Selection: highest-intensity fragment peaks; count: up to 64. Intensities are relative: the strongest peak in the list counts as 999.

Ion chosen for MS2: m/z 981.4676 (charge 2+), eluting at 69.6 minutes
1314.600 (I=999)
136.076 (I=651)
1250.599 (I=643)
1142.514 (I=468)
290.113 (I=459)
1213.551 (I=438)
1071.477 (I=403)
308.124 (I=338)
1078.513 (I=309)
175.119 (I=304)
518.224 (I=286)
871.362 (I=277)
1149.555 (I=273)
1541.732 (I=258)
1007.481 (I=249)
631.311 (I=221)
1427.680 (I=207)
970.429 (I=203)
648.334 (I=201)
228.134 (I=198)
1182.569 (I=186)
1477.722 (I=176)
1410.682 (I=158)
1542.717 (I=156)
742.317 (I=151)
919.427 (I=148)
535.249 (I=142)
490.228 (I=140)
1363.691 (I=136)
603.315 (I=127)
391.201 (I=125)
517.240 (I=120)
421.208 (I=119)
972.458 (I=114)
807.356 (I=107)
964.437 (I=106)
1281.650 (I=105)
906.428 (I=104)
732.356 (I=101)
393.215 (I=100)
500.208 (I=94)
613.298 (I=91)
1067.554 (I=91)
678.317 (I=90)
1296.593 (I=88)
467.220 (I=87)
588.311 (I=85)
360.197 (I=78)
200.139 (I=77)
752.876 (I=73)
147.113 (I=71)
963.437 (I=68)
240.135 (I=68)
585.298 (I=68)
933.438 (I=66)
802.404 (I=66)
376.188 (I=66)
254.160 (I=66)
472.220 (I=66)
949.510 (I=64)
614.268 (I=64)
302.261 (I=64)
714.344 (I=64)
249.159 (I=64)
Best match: GSYLNITAATVEQM(ox)YER
Confidence: 99%
Close rivals: nothing close
PTMs: oxidation on M14; Formula: C84H132N22O30S; Monoisotopic mass: 1960.9200 Da; Organism: Ectocarpus siliculosus; Observed mass: 1960.921 Da; Stretches of unproven order: G1-Y3, Q13-M14, Y15-E16
Labelled peaks: 175.12 = y1, 467.22 = y3, 742.32 = y5, 871.36 = y6, 970.43 = y7, 1071.48 = y8, 1142.51 = y9, 1213.55 = y10, 1314.60 = y11, 1427.68 = y12, 714.34 = y12 2+, 1541.73 = y13, 308.12 = b3, 421.21 = b4, 535.25 = b5, 648.33 = b6, 678.32 = y5-CH4SO, 906.43 = y7-CH4SO, 1007.48 = y8-CH4SO, 1078.51 = y9-CH4SO, 1149.56 = y10-CH4SO, 1250.60 = y11-CH4SO, 1296.59 = y11-H2O, 1363.69 = y12-CH4SO, 1477.72 = y13-CH4SO, 290.11 = b3-H2O, 517.24 = b5-H2O, 518.22 = b5-NH3, 631.31 = b6-NH3, 732.36 = b7-NH3, 802.40 = b8-H2O, 393.22 = a4, 972.46 = parent-H2O 2+, 200.14 = internal-LN-CO, 228.13 = internal-LN, 136.08 = imm(Y)

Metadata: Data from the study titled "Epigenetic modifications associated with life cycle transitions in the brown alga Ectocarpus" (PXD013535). Species: Ectocarpus siliculosus. The sample: strain: Ec32; material: histones from isolated nuclei; extract: acid-extracted histones, SDS-PAGE gel band, protease digest. Cleaved with trypsin. Note that the data were acquired on Q Exactive HF-X with HCD fragmentation.